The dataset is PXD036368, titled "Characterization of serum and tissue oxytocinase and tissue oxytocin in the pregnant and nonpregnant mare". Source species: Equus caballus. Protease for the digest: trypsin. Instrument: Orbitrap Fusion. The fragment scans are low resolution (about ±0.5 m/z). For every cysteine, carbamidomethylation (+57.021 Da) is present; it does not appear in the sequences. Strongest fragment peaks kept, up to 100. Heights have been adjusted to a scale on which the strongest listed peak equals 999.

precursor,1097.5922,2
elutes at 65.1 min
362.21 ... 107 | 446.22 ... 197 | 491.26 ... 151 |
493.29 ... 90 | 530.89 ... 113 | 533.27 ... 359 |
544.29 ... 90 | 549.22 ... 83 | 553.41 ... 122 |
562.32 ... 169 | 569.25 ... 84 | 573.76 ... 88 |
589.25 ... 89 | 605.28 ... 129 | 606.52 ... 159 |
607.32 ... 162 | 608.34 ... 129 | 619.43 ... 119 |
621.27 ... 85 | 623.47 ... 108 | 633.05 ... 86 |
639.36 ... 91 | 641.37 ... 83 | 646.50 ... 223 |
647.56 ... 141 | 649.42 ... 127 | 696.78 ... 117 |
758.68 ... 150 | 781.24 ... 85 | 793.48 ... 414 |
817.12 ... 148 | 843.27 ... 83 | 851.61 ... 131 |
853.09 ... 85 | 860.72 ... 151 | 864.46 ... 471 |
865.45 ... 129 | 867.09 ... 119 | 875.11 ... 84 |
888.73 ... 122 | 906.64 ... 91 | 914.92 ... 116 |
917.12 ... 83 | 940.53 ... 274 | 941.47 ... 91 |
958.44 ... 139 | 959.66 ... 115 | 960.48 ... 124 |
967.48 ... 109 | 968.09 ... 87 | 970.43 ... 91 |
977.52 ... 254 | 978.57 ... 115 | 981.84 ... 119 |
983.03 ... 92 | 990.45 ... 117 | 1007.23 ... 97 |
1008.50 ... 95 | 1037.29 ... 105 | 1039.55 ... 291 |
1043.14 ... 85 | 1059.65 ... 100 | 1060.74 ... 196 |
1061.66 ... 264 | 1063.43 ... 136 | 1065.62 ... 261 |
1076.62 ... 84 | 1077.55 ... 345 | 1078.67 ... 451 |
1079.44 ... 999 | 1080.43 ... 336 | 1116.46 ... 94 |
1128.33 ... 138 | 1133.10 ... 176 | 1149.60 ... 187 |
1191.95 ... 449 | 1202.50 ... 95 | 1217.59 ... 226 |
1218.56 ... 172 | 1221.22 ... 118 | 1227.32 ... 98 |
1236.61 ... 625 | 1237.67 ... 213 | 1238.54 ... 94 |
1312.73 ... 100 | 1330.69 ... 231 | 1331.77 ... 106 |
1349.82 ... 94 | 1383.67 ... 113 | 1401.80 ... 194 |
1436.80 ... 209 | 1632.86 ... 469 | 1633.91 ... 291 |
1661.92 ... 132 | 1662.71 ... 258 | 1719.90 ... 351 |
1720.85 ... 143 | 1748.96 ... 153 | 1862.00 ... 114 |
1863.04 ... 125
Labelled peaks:
b3 362.21
y4 446.22
y5 533.27
b5-H2O 544.29
b5 562.32
b6-H2O 641.37
y6 646.50
y7 793.48
y16^2 817.12
y8 864.46
y8+i 865.45
y18^2 917.12
b9-H2O 940.53
b9-H2O+i 941.47
b9 958.44
y9-NH3 960.48
y9 977.52
y9+i 978.57
y11 1149.60
b12 1217.59
b12+i 1218.56
y12 1236.61
y12+i 1237.67
b13-H2O 1312.73
b13 1330.69
b13+i 1331.77
y13 1349.82
b14-H2O 1383.67
b14 1401.80
y14 1436.80
y16 1632.86
y16+i 1633.91
b16 1661.92
y17 1719.90
y17+i 1720.85
b17 1748.96
b18 1862.00
b18+i 1863.04
Proposed sequence: DVFISPVSISTALAM(ox)LSLGTR (0.95)
Calculated monoisotopic mass: 2193.1715 Da
Precursor mass error: -0.8 ppm
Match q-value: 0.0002
Protein match: Corticosteroid-binding globulin (SERPINA6, F7DRS2)
Position in protein: 61-81
Organism: Equus caballus
Measured neutral mass: 2193.170 Da